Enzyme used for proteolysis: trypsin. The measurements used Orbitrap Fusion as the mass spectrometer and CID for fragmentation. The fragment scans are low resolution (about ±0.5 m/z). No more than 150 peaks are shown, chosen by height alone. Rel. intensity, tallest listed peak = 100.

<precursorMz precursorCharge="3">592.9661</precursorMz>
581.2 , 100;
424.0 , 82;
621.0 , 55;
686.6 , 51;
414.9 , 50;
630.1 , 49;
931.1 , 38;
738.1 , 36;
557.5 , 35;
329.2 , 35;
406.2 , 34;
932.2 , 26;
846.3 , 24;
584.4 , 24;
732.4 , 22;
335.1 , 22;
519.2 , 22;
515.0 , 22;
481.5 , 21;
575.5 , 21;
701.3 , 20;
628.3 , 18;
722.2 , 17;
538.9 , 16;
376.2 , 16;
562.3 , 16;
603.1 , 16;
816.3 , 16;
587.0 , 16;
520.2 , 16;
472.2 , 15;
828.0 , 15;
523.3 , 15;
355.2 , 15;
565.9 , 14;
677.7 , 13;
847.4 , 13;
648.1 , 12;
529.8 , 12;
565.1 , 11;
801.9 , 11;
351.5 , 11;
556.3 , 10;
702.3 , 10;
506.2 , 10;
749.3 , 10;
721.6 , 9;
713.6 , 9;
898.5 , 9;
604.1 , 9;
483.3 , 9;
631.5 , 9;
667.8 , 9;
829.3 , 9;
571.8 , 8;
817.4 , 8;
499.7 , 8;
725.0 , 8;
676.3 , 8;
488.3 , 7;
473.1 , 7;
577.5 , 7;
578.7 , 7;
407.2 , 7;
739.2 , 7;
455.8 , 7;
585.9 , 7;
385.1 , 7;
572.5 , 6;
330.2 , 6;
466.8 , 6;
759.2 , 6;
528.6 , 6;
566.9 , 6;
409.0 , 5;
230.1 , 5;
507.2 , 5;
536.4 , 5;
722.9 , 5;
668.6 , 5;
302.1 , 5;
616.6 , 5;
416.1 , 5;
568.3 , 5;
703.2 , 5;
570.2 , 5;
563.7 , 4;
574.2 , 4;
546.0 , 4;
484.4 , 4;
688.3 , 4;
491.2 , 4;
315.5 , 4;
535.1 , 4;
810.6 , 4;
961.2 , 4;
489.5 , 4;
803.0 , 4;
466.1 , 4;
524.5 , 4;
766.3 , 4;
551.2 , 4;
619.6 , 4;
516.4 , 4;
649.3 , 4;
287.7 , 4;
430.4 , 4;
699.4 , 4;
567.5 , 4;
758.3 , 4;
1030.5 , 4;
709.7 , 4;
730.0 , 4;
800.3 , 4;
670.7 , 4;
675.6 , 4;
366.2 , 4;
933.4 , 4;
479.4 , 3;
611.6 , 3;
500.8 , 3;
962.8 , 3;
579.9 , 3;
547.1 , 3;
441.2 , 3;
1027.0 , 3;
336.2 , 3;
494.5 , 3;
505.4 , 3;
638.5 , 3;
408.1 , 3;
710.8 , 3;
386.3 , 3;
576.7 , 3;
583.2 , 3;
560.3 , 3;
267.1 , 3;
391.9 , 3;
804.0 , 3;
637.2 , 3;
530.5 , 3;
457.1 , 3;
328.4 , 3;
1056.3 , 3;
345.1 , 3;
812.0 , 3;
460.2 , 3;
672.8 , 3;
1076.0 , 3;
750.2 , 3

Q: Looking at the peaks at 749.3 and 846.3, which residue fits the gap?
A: The difference is 97.0, which corresponds to proline (P), residue mass 97.1.

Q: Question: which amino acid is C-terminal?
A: Arginine, R.

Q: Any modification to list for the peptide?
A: Yes; a TMT 6/10/11-plex tag on the N-terminus and carbamidomethylation on C13.

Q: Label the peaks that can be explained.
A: 335.1 is y2 +C[Carbamidomethyl]R, 406.2 is y3 +A, 519.2 is y4 +L, 749.3 is y6 +TE, 846.3 is y7 +P, 424.0 is y7++, 481.5 is y8++ +D, 538.9 is y9++ +D, 725.0 is y13++, 329.2 is b1 +[TMT6plex]-V, 483.3 is b3 +PG, 701.3 is b5 +FA, 816.3 is b6 +D, 515.0 is b8++ +DP, 686.6 is b11++ +TEL, 722.2 is b12++ +A, 801.9 is b13++ +C[Carbamidomethyl], 556.3 is b9-H2O++, 621.0 is b10-H2O++, 630.1 is b10++ or b4, 648.1 is y5 or y11++, 587.0 is prec-H2O+++, 407.2 is y3 isotope, 702.3 is b5 isotope, 750.2 is y6 isotope, 817.4 is b6 isotope, 847.4 is y7 isotope

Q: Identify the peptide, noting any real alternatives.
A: [TMT6plex]-VPGFADDPTELAC[Carbamidomethyl]R (99%)

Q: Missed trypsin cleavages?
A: None.

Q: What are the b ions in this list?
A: b1, b3, b5, b6, b8, b11, b12 and b13.

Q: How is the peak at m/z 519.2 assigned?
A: Identity of m/z 519.2: y4 - the last 4 residues (LACR), charge 1+.

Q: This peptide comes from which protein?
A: Prostaglandin F2 receptor negative regulator (PTGFRN, Q9P2B2), residues 417 to 430.